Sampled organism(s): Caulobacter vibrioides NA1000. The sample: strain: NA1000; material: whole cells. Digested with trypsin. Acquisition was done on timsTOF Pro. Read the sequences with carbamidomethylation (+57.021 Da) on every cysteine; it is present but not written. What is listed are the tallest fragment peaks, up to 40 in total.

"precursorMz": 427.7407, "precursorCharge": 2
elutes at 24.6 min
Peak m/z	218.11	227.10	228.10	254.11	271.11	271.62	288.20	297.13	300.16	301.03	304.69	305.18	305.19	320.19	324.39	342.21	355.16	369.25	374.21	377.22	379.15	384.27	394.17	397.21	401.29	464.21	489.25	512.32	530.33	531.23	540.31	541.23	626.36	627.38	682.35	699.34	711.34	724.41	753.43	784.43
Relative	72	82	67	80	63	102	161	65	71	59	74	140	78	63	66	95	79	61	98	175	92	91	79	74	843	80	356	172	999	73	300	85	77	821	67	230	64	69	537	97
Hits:
1) TGS[Dehydrated]PELLR: 0.85
Error: +1.3 ppm
Intensity explained: 57%
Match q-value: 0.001
Taxon: Caulobacter vibrioides
Stretches of unproven order: G2-S3, L7-R8
Peak identities:
internal PE: 227.10
b3: 228.10
y2: 288.20
y5-H2O²⁺: 305.19
y7²⁺: 377.22
y3: 401.29
y4-H2O: 512.32
y4: 530.33
y5: 627.38
y7: 753.43